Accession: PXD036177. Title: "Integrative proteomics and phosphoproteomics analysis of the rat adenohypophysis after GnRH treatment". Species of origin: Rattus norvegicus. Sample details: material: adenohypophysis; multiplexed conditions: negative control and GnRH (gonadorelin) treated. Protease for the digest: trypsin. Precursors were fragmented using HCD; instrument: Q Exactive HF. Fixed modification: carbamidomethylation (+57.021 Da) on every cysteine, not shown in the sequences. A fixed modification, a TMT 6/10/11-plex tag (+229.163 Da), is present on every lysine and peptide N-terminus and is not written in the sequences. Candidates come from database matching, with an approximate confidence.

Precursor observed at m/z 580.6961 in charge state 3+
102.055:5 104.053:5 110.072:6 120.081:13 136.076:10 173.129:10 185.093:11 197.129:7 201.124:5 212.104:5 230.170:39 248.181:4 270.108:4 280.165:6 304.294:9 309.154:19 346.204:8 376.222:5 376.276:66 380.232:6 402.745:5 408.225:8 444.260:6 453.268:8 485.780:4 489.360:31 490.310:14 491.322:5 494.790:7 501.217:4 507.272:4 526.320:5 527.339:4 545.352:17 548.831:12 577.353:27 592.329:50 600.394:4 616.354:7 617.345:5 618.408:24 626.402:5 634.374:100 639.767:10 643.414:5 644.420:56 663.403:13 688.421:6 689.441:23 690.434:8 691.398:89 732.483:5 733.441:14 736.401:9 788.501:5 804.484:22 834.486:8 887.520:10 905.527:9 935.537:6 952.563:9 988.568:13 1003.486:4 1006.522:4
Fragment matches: 102.055 Imm-E | 230.170 tag ion | 309.154 int. PPN | 376.276 y1 | 408.225 int. VPPN | 489.360 y2 | 527.339 b3-H2O | 545.352 b3 | 548.831 y8++ | 600.394 y3-H2O | 618.408 y3 | 626.402 b4-H2O | 644.420 b4 | 689.441 y4 | 788.501 y5 | 935.537 b7-NH3 | 952.563 b7
Possible peptides:
* LTTVPPNVAELK [99%]
Modifications: only the fixed ones | Chemical formula: C74[13C]8H140N16[15N]2O22 | Calculated monoisotopic mass: 1739.0599 Da | Matched intensity: 36% | Backbone bonds with an ion: 7 of 11 | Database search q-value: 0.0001 | From protein: Ras suppressor protein 1 (Rsu1, A0A8I5ZQM5) | Position in protein: 52-63 | Residues the ladder does not order: L1-T3, P5-N7